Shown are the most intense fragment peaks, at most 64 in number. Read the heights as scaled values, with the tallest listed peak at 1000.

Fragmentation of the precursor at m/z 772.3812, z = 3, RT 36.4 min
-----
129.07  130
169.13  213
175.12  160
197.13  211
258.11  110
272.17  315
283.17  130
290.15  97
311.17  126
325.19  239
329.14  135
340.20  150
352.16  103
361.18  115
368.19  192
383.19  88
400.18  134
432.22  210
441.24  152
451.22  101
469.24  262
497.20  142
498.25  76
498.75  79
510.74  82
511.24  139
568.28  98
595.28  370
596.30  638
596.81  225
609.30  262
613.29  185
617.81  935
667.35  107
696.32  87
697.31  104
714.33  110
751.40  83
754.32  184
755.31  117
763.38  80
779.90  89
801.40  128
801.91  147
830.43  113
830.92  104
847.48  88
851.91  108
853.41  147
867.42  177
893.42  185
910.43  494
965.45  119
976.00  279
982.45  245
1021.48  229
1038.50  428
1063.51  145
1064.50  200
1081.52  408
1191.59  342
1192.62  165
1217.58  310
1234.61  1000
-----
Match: GAEAANVTGPGGVPVQGSK[Carbamyl]YAADR, probability 90%
Calculated monoisotopic mass: 2314.1302 Da | Precursor error: -3.6 ppm | Organism: Homo sapiens | Residues whose order the peaks leave open: G1-A2, N6-V7, G9-G12, P14-V15, S18-K19
Peak annotations:
* 1234.61 = y11
* 617.81 = y11^2
* 910.43 = y8
* 1038.50 = y9
* 1081.52 = b13
* 595.28 = y5
* 1217.58 = y11-17
* 469.24 = internal PVQGS
* 609.30 = y11-17^2
* 982.45 = b12
* 325.19 = internal PVQ
* 1021.48 = y9-17
* 169.13 = internal VP-28
* 197.13 = internal VP
* 432.22 = y4
* 1064.50 = b13-17
* 613.29 = b7
* 754.32 = b9-17
* 175.12 = y1
* 801.91 = y16^2 isotope
* 853.41 = y7
* 1063.51 = b13-18
* 497.20 = b6-17
* 511.24 = y9-17^2
* 329.14 = b4
* 400.18 = b5
* 129.07 = b2
* 801.40 = y16^2
* 311.17 = internal PGGV
* 361.18 = y3
* 258.11 = b3
* 714.33 = b8
* 667.35 = y12^2
* 697.31 = b8-17
* 290.15 = y2
* 696.32 = b8-18
* 510.74 = y9-18^2

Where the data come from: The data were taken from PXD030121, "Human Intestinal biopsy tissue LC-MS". The origin of the sample is Homo sapiens. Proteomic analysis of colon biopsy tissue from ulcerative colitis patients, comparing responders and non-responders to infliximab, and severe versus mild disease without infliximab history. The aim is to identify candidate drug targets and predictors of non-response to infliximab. Biopsy ground in liquid nitrogen, TCA/acetone precipitation, urea solubilisation, reduction/alkylation, trypsin digestion; EASY-nLC 1200 nanoflow LC, Orbitrap Exploris 480, label-free. The sample: material: colon biopsy tissue; clinical group: severe ulcerative colitis; treatment: none (no infliximab history). The digestion used trypsin. Spectra were recorded on Orbitrap Exploris 480 using HCD fragmentation.